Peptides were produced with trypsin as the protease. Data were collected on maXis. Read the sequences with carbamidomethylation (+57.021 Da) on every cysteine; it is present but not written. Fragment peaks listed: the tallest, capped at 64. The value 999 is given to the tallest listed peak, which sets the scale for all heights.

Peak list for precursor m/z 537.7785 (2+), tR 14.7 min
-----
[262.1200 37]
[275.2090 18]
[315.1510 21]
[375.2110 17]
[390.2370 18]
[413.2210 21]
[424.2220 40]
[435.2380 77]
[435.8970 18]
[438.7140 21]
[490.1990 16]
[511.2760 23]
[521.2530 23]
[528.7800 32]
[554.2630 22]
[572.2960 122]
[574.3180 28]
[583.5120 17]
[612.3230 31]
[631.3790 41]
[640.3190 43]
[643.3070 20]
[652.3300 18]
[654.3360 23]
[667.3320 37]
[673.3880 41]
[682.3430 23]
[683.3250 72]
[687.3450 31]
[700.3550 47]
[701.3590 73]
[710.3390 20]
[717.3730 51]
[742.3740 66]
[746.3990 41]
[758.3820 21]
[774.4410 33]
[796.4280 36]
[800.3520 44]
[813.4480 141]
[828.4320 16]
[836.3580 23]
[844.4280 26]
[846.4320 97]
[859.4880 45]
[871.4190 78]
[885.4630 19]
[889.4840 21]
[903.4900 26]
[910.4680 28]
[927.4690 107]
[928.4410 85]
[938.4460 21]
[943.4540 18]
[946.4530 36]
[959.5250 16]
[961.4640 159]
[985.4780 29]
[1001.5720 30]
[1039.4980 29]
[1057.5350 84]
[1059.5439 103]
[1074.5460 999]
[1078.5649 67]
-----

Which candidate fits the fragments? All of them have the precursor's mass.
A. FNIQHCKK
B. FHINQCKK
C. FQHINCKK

A

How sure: very strong
Peak identities: y2 +KK (275.2090), y3 +C (435.2380), y4 +H (572.2960), y5 +Q (700.3550), y6 +I (813.4480), y7 +N (927.4690), b2 +FN (262.1200), b5 +IQH (640.3190), b6 +C (800.3520), b7 +K (928.4410), y5-NH3 (683.3250), y6-NH3 (796.4280), y7-NH3 (910.4680), a5 (612.3230), parent-H2O 2+ (528.7800), parent (1074.5460)